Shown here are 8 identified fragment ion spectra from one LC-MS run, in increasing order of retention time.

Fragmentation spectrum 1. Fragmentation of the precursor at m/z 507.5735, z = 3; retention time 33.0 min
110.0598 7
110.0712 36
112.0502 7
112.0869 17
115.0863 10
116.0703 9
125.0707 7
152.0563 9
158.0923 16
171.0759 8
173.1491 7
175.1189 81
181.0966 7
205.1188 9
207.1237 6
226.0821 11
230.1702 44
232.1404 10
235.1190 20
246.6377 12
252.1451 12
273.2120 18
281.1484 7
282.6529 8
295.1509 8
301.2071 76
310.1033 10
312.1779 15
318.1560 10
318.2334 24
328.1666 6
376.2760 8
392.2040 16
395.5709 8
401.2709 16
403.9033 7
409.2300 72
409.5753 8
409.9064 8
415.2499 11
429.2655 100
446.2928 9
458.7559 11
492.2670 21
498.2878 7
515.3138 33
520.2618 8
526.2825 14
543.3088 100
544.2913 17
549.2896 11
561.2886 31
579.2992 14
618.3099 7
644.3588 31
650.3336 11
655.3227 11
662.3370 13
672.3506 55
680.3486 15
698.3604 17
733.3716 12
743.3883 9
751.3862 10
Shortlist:
- (tmt)-AQNEATST(ph)PHR: 0.98
Calculated monoisotopic mass: 1519.6983 Da
Order not fixed by the main ion series: T6-T8
Peak assignments:
175.1189 y(1)
312.1779 y(2)
409.2300 y(3)
205.1188 y(3)^2+
301.2071 b(1)
429.2655 b(2)
543.3088 b(3)
672.3506 b(4)
743.3883 b(5)
158.0923 y(1)-17
295.1509 y(2)-17
392.2040 y(3)-17
492.2670 y(4)-98
246.6377 y(4)-98^2+
579.2992 y(5)-98
680.3486 y(6)-98
751.3862 y(7)-98
526.2825 b(3)-17
655.3227 b(4)-17
273.2120 a(1)
401.2709 a(2)
515.3138 a(3)
644.3588 a(4)
207.1237 PH-28 internal
235.1190 PH internal
110.0712 immonium H
112.0869 immonium R-17
230.1702 tag ion

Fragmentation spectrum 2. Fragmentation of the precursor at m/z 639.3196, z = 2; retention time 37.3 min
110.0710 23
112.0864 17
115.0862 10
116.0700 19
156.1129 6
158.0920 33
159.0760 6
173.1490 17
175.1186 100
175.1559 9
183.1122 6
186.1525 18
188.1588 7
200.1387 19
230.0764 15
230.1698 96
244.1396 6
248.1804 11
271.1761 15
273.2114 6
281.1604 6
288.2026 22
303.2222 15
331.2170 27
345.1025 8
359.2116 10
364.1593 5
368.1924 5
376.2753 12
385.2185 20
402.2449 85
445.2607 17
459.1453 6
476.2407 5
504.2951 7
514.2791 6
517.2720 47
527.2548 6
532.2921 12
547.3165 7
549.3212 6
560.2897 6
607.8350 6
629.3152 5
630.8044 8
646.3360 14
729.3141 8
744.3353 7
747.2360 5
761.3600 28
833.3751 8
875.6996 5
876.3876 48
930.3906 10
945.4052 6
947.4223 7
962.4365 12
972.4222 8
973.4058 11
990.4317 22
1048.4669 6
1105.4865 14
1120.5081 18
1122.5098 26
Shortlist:
- (tmt)-TNSNDDNIR: 0.99
Calculated monoisotopic mass: 1276.6210 Da
Order not fixed by the main ion series: none
Peak assignments:
175.1186 y(1)
288.2026 y(2)
402.2449 y(3)
517.2720 y(4)
833.3751 y(7)
947.4223 y(8)
331.2170 b(1)
445.2607 b(2)
532.2921 b(3)
646.3360 b(4)
761.3600 b(5)
876.3876 b(6)
990.4317 b(7)
158.0920 y(1)-17
271.1761 y(2)-17
385.2185 y(3)-17
729.3141 y(6)-17
930.3906 y(8)-17
514.2791 b(3)-18
744.3353 b(5)-17
972.4222 b(7)-18
973.4058 b(7)-17
303.2222 a(1)
504.2951 a(3)
962.4365 a(7)
630.8044 precursor-17^2+
230.0764 ND internal
345.1025 NDD internal
459.1453 NDDN internal
112.0864 immonium R-17
230.1698 tag ion

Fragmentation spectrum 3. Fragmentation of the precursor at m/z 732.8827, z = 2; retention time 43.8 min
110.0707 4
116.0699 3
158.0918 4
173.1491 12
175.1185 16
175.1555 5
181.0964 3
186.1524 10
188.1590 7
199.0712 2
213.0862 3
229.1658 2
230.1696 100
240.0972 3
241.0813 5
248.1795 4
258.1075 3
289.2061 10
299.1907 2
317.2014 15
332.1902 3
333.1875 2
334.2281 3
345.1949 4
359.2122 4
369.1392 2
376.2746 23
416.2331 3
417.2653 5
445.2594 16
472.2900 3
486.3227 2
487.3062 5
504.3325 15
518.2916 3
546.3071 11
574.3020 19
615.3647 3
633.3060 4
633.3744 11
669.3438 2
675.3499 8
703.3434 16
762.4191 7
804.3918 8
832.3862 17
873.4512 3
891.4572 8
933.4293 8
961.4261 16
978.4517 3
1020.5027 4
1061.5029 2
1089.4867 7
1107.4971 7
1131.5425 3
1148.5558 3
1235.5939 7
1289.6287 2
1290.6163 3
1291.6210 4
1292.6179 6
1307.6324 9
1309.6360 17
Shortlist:
- (tmt)-SQEEEEQK(tmt): 0.99
Calculated monoisotopic mass: 1463.7509 Da
Order not fixed by the main ion series: none
Peak assignments:
376.2746 y(1)
504.3325 y(2)
633.3744 y(3)
762.4191 y(4)
891.4572 y(5)
1020.5027 y(6)
1148.5558 y(7)
317.2014 b(1)
445.2594 b(2)
574.3020 b(3)
703.3434 b(4)
832.3862 b(5)
961.4261 b(6)
1089.4867 b(7)
486.3227 y(2)-18
487.3062 y(2)-17
615.3647 y(3)-18
873.4512 y(5)-18
1131.5425 y(7)-17
289.2061 a(1)
417.2653 a(2)
546.3071 a(3)
675.3499 a(4)
804.3918 a(5)
933.4293 a(6)
240.0972 QE-18 internal
258.1075 QE internal
230.1696 tag ion

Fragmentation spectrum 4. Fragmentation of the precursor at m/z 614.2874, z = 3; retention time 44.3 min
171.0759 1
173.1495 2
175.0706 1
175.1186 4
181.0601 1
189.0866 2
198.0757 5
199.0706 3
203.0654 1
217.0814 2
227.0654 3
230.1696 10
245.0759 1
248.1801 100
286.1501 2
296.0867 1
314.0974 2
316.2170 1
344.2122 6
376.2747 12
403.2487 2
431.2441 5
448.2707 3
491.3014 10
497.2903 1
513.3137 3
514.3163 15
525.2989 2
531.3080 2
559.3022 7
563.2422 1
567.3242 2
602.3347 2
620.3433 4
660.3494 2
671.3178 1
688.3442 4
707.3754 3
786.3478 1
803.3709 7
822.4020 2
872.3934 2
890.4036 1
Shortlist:
- (tmt)-NSQEDSEDSEDK(tmt): 0.99
Calculated monoisotopic mass: 1839.8376 Da
Order not fixed by the main ion series: none
Peak assignments:
376.2747 y(1)
491.3014 y(2)
620.3433 y(3)
707.3754 y(4)
822.4020 y(5)
344.2122 b(1)
431.2441 b(2)
559.3022 b(3)
688.3442 b(4)
803.3709 b(5)
890.4036 b(6)
602.3347 y(3)-18
671.3178 b(4)-17
786.3478 b(5)-17
872.3934 b(6)-18
316.2170 a(1)
403.2487 a(2)
531.3080 a(3)
660.3494 a(4)
230.1696 tag ion

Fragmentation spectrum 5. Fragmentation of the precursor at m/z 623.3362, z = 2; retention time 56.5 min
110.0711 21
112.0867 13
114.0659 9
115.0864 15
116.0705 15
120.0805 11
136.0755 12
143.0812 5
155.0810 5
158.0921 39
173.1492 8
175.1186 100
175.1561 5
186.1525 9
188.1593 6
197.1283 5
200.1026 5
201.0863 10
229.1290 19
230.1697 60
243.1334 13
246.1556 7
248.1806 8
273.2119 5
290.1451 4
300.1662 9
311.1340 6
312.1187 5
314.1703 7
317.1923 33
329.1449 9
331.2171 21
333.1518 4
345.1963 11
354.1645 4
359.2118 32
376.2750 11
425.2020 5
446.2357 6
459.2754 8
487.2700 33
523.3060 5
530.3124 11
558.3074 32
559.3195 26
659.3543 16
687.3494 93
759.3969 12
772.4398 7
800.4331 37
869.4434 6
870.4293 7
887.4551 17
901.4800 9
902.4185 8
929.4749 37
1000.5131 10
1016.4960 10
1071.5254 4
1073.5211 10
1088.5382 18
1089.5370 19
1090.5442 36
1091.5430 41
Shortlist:
- (tmt)-EQAELEAAR: 0.99
Calculated monoisotopic mass: 1244.6564 Da
Order not fixed by the main ion series: none
Peak assignments:
175.1186 y(1)
246.1556 y(2)
317.1923 y(3)
446.2357 y(4)
559.3195 y(5)
759.3969 y(7)
887.4551 y(8)
359.2118 b(1)
487.2700 b(2)
558.3074 b(3)
687.3494 b(4)
800.4331 b(5)
929.4749 b(6)
1000.5131 b(7)
158.0921 y(1)-17
229.1290 y(2)-17
300.1662 y(3)-17
869.4434 y(8)-18
870.4293 y(8)-17
331.2171 a(1)
459.2754 a(2)
530.3124 a(3)
659.3543 a(4)
772.4398 a(5)
901.4800 a(6)
115.0864 AA-28 internal
143.0812 AA internal
200.1026 QA internal
201.0863 AE internal
243.1334 EL internal
311.1340 QAE-18 internal
314.1703 AEL internal
329.1449 QAE internal
112.0867 immonium R-17
230.1697 tag ion

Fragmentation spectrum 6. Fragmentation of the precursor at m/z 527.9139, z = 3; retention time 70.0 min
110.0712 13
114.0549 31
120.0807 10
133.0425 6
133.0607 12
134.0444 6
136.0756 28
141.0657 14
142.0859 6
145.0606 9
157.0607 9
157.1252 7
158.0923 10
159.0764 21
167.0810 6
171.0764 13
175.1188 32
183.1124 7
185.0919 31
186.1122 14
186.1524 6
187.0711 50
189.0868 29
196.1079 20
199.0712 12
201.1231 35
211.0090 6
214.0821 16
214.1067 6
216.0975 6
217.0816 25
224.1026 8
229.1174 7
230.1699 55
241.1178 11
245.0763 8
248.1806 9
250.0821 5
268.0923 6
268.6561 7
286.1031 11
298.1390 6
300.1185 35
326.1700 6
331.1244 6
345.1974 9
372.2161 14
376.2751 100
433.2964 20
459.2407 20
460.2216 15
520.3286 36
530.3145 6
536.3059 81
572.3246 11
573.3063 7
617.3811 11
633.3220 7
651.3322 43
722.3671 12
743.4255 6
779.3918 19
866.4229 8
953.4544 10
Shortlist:
- (ac)-AADISESSGADC(cam)K(tmt): 0.99
Calculated monoisotopic mass: 1580.7191 Da
Order not fixed by the main ion series: I4-E6
Peak assignments:
376.2751 y(1)
536.3059 y(2)
268.6561 y(2)^2+
651.3322 y(3)
326.1700 y(3)^2+
722.3671 y(4)
779.3918 y(5)
866.4229 y(6)
953.4544 y(7)
114.0549 b(1)
185.0919 b(2)
300.1185 b(3)
633.3220 y(3)-18
167.0810 b(2)-18
216.0975 SGA internal
331.1244 SGAD internal
133.0425 immonium C(cam)
230.1699 tag ion

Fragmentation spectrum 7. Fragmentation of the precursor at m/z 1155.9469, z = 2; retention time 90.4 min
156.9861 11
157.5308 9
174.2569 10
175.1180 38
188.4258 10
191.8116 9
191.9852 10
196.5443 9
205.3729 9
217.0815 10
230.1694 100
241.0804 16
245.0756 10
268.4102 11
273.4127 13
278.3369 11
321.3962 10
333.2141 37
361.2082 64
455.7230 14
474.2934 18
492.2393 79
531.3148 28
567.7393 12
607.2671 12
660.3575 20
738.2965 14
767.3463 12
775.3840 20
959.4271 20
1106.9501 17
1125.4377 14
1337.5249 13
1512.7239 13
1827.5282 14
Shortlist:
- (tmt)-MLGEDS(ph)DEEEEMDTSER: 0.99
Calculated monoisotopic mass: 2309.8756 Da
Order not fixed by the main ion series: S6-E8, E9-M12, T14-E16
Peak assignments:
175.1180 y(1)
492.2393 y(4)
607.2671 y(5)
1125.4377 y(9)
361.2082 b(1)
474.2934 b(2)
531.3148 b(3)
660.3575 b(4)
775.3840 b(5)
959.4271 b(7)-98
333.2141 a(1)
1106.9501 precursor-98^2+
217.0815 DT internal
245.0756 ED internal
230.1694 tag ion

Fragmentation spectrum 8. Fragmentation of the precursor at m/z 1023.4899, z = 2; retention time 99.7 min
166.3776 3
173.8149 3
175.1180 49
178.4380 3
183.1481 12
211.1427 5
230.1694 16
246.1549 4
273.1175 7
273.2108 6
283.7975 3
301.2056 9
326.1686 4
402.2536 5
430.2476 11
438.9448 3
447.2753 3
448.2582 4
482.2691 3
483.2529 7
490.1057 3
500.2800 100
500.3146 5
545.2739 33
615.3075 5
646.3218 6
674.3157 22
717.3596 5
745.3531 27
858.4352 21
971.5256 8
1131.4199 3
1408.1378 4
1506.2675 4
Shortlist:
- (tmt)-AEDEALLSEEDDPIDR: 0.99
Calculated monoisotopic mass: 2044.9640 Da
Order not fixed by the main ion series: S8-D11, P13-D15
Peak assignments:
175.1180 y(1)
500.2800 y(4)
615.3075 y(5)
301.2056 b(1)
430.2476 b(2)
545.2739 b(3)
674.3157 b(4)
745.3531 b(5)
858.4352 b(6)
971.5256 b(7)
273.1175 y(2)-17
482.2691 y(4)-18
483.2529 y(4)-17
273.2108 a(1)
402.2536 a(2)
646.3218 a(4)
717.3596 a(5)
183.1481 PI-28 internal
211.1427 PI internal
326.1686 DPI internal
230.1694 tag ion

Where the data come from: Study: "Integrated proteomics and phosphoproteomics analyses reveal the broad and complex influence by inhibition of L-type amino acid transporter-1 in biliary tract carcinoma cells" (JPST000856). The sample derives from Homo sapiens. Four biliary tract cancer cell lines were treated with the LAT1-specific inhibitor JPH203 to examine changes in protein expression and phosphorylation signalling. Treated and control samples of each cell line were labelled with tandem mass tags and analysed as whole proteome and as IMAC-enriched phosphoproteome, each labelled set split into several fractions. Experimental condition: strain: KKU-055; material: biliary tract cancer cells; extract: whole proteome. Peptides were generated by digestion with trypsin. The spectra were recorded on Q Exactive.